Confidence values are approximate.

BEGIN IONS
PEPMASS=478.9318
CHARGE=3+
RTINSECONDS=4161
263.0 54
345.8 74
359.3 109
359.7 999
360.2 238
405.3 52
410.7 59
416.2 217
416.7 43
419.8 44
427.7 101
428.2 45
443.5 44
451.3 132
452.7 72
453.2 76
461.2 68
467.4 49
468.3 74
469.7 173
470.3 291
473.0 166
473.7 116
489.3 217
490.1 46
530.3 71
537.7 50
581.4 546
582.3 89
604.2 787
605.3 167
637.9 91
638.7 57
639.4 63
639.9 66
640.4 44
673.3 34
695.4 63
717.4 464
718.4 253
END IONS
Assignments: y6++ at 359.3; b3++ at 360.2; b4++ at 416.2; y7++ at 427.7; b1 at 468.3; precursor-H2O+++ at 473.0; y4 at 489.3; y4 isotope at 490.1; b2 at 581.4; b2 isotope at 582.3; y5 at 604.2; y5 isotope at 605.3; y6 at 717.4
Plausible peptides:
- (tmtpro)-YLHIDGAWR: 0.99
PTMs: a TMTpro tag on the N-terminus
Precursor error: -0.3 ppm
Explained intensity: 50%
Bond coverage: 5 of 8
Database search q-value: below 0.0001
Neutral mass: 1433.774 Da
Order not shown by the fragments: G6-R9

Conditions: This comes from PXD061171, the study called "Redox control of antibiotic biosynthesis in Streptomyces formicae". The biological material was derived from Streptomyces formicae. Sample details: material: whole-cell biomass; medium: SFM agar; time: 5 days growth. Enzymatic digestion was performed using trypsin. Which instrument and fragmentation? Orbitrap Eclipse and CID. Fragments were measured at unit resolution, so match them within 0.5 m/z.